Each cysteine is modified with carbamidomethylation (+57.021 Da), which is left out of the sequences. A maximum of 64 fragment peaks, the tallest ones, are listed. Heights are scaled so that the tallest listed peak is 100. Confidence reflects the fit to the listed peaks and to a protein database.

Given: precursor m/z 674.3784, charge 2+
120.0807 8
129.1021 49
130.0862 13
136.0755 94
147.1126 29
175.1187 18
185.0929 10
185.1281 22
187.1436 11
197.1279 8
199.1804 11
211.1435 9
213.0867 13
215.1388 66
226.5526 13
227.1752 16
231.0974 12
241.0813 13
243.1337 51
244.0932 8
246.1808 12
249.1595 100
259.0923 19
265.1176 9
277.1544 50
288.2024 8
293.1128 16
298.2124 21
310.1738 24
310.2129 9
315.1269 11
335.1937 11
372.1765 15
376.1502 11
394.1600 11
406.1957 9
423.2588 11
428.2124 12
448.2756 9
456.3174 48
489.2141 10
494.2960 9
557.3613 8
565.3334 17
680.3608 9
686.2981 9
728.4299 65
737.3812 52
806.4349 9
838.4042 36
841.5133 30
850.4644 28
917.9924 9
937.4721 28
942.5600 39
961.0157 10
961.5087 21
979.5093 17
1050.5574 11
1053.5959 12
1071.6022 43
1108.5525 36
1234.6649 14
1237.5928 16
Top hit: IYETIGNTPIVK, probability 99%
Chemical formula: C62H102N14O19
Intensity explained: 45%
Backbone bonds with an ion: 9 of 11
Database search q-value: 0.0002
Organism: Fervidobacterium pennivorans
Measured neutral mass: 1346.742 Da
Residues the ladder does not order: G6-N7, P9-I10
Explained peaks:
mz,ion
129.10,y1-H2O
130.09,y1-NH3
136.08,imm(Y)
147.11,y1
246.18,y2
249.16,a2
277.15,b2
310.21,int PIV
376.15,int YET-H2O
394.16,int YET
406.20,b3
456.32,y4
557.36,y5
728.43,y7
841.51,y8
942.56,y9
1053.60,y10-H2O
1071.60,y10
1234.66,y11

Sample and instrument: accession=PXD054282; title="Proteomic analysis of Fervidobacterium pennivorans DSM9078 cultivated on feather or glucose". Origin (species): Fervidobacterium pennivorans DSM 9078. The sample: strain: DSM 9078; genome: CP003260. Protease used: trypsin. Mass spectrometer: Orbitrap Exploris 480.